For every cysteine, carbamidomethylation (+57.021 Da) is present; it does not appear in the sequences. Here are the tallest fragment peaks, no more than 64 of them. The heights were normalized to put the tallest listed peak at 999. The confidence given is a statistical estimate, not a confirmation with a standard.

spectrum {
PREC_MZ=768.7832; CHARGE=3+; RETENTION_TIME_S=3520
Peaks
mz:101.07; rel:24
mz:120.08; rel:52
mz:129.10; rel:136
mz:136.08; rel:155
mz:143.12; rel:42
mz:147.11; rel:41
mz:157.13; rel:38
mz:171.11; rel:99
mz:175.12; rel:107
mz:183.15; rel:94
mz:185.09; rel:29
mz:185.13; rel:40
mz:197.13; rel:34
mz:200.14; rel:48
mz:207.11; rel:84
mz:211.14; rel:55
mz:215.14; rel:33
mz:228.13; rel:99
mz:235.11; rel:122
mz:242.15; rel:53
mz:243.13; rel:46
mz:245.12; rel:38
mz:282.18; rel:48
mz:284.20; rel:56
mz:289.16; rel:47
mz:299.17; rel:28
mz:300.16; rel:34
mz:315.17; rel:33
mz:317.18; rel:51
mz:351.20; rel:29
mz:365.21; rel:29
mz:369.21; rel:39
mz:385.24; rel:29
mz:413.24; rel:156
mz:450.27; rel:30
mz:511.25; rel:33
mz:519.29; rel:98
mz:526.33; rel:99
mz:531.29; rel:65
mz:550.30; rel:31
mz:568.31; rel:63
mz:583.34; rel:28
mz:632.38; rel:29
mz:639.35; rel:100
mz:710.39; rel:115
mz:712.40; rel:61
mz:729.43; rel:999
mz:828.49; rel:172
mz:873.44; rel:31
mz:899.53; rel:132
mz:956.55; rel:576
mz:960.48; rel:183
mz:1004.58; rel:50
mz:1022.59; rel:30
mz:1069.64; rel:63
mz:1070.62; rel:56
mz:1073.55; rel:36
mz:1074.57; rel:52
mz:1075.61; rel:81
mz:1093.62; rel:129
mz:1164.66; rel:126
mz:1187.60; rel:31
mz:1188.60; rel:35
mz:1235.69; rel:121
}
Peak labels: 175.12 is y1, 519.29 is y5, 632.38 is y6, 729.43 is y7, 365.21 is y7^2, 828.49 is y8, 899.53 is y9, 450.27 is y9^2, 956.55 is y10, 1069.64 is y11, 171.11 is b2, 284.20 is b3, 413.24 is b4, 526.33 is b5, 1022.59 is b10, 1093.62 is b11, 1164.66 is b12, 1235.69 is b13, 245.12 is y2-NH3, 712.40 is y7-NH3, 1004.58 is b10-H2O, 1075.61 is b11-H2O, 143.12 is a2, 385.24 is a4, 157.13 is internal-AL-CO, 183.15 is internal-PI-CO, 185.09 is internal-PS, 185.13 is internal-AL, 197.13 is internal-VP, 211.14 is internal-PI, 215.14 is internal-LE-CO, 228.13 is internal-GAV, 242.15 is internal-ALG, 243.13 is internal-LE, 282.18 is internal-PIA, 300.16 is internal-GLE, 369.21 is internal-PIAS, 511.25 is internal-PSPSAA
Ranked matches:
1) LGLEIKPSPSAAALGAVPIASVSR (99%)
Modified residues: none
Elemental formula: C103H178N28O31
Calculated mass: 2303.3213 Da
Precursor error: +2.8 ppm
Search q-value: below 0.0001
From protein: DUF4878 domain-containing protein (HMPREF9195_01816, A0AA87TED2)
Measured neutral mass: 2303.328 Da
Residues the ladder does not order: L1-G2, K6-S10, A20-S23
Probably mixed in: YAINISLNDIENR/2 at m/z 767.90, with 235.11 is b2, 289.16 is y2, 531.29 is y4, 873.44 is y7, 960.48 is y8, 1187.60 is y10

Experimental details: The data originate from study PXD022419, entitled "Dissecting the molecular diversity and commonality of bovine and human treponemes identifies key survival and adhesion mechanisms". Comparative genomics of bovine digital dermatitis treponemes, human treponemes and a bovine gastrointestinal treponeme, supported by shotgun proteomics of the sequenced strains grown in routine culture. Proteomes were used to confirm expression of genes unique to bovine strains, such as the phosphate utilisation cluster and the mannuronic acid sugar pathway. Sample conditions: material: cell pellet. The digesting enzyme was trypsin. The instrument used was Q Exactive.